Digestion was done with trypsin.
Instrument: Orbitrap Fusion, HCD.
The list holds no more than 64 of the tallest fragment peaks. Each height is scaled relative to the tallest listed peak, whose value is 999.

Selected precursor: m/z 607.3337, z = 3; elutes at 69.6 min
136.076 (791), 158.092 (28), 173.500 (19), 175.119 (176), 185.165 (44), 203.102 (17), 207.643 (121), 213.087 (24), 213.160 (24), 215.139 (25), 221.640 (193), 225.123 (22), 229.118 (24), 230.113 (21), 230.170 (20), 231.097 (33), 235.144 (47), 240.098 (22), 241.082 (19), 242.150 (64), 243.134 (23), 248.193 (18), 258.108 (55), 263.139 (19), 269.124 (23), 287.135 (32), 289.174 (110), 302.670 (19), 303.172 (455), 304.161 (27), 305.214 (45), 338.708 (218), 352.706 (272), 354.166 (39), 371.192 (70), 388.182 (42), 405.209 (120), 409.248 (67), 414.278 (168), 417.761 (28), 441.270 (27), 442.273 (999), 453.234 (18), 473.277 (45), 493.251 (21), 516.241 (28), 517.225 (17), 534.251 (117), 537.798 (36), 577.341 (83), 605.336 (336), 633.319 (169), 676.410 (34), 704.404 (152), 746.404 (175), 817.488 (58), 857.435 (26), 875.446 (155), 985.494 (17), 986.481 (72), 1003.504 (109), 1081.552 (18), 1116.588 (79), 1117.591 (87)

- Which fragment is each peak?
  136.076  Imm-Y
158.092  y1-17
175.119  y1
185.165  int(VL-28)
203.102  int(ET-28)
213.087  int(ET-18)
213.160  int(VL)
215.139  int(EL-28)
221.640  b1(2+)
225.123  int(EL-18)
229.118  int(VE)
230.113  int(QE-28)
231.097  int(ET)
235.144  int(YV-28)
240.098  int(QE-18)
242.150  int(LQ)
243.134  int(EL)
258.108  int(QE)
263.139  int(YV)
287.135  y2-17
303.172  b2(2+)
304.161  y2
305.214  whole tag
352.706  b3(2+)
371.192  int(LQE)
388.182  y3-17
405.209  y3
409.248  b4(2+)
414.278  a1
442.273  b1
473.277  b5(2+)
493.251  y8-18(2+)
516.241  y4-18
517.225  y4-17
534.251  y4
537.798  b6(2+)
577.341  a2
605.336  b2
633.319  y5
676.410  a3
704.404  b3
746.404  y6
817.488  b4
857.435  y7-18
875.446  y7
985.494  y8-18
986.481  y8-17
1003.504  y8
1116.588  y9
1117.591  y9 M+1

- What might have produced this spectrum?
    [TMTpro]-HYVLQELVETER (confidence 99%)

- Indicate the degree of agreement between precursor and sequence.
  The calculated m/z is 607.3340, so the error is -0.4 ppm.

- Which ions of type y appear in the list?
  y1, y2, y3, y4, y5, y6, y7, y8 and y9.

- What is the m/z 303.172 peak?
  Peak m/z 303.172 -> b2(2+): the first 2 residues (HY), charge 2+.